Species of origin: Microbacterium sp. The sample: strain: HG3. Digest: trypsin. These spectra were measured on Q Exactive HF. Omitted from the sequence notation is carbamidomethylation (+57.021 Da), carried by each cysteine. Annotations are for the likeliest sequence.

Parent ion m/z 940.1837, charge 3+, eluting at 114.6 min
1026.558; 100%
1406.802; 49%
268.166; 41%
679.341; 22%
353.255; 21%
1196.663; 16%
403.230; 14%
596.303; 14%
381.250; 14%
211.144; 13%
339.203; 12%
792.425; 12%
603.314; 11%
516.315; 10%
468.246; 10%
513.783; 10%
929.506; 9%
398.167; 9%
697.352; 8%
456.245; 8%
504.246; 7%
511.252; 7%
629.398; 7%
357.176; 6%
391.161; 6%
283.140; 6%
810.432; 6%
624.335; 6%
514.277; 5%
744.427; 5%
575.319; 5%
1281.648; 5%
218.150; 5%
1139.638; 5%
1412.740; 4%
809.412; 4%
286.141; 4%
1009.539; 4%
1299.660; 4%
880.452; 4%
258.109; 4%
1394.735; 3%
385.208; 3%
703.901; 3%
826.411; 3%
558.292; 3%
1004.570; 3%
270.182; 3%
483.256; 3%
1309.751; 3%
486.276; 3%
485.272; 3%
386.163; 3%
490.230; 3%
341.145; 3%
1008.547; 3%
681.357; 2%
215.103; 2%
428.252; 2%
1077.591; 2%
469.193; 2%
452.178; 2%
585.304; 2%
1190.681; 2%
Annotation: internal-PI = 211.14, internal-VD = 215.10, y2 = 218.15, internal-QE = 258.11, internal-PLG = 268.17, b3 = 270.18, internal-PGQ = 283.14, internal-VDA = 286.14, internal-PIQ = 339.20, internal-QDI = 357.18, internal-IPLG = 381.25, b4 = 385.21, internal-PGQD = 398.17, y4 = 403.23, a5 = 428.25, b5 = 456.25, internal-PIQE = 468.25, internal-PGQDI = 511.25, y10(2+) = 513.78, y5 = 516.32, a6 = 575.32, b6-H2O = 585.30, internal-PIQEQ = 596.30, b6 = 603.31, internal-PGQDII = 624.34, y6 = 629.40, internal-PIQEQT = 697.35, y14(2+) = 703.90, y7 = 744.43, y9 = 929.51, y10-H2O = 1008.55, y10-NH3 = 1009.54, y10 = 1026.56, y11 = 1139.64, y12 = 1196.66, b12-H2O = 1281.65, b12 = 1299.66, y13 = 1309.75, b13-H2O = 1394.74, y14 = 1406.80, b13 = 1412.74
Best candidate: GIVDAFPIQEQTIPLGLPGQDIIGQAK, 0.99
Chemical formula: C128H208N32O39
Intensity explained: 78%
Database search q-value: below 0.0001
Measured neutral mass: 2817.529 Da